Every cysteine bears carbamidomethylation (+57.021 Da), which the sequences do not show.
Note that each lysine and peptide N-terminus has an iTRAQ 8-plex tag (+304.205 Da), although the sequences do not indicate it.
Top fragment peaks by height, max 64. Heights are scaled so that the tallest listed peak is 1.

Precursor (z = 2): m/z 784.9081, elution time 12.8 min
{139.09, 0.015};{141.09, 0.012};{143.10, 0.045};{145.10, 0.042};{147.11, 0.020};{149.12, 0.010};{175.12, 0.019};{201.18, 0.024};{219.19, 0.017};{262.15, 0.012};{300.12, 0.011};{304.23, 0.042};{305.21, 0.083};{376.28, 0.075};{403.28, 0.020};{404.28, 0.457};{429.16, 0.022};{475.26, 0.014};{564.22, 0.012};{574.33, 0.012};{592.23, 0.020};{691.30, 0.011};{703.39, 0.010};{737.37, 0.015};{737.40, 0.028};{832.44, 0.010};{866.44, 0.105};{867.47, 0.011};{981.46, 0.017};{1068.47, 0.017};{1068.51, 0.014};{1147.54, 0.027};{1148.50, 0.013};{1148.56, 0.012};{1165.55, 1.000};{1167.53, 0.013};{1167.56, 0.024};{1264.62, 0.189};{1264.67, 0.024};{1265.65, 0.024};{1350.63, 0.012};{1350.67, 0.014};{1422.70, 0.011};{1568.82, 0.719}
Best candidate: VPSDEYVNVSR
Probability correct: 0.99
Mods: only the fixed ones
Formula: C61[13C]7H109N18[15N]O23
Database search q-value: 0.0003
Organism: Arachis hypogaea
Observed mass: 1567.802 Da
Peaks accounted for: y1 = 175.12; y2 = 262.15; internal-PSD = 300.12; a1 = 376.28; b1 = 404.28; internal-PSDE = 429.16; y4 = 475.26; y5 = 574.33; internal-PSDEY = 592.23; b4 = 703.39; y6 = 737.40; b5 = 832.44; y7 = 866.44; y8 = 981.46; y9 = 1068.51; y10-H2O = 1147.54; y10-NH3 = 1148.50; y10 = 1165.55; p = 1568.82

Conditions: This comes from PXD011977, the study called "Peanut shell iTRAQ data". Derived from Arachis hypogaea. Recorded for this sample: run type: fraction series; material: shell; extract: high-pH reversed-phase peptide fraction; itraq channels: mixed treatment conditions. Proteins were cut into peptides with trypsin. The peptides were measured on TripleTOF 5600.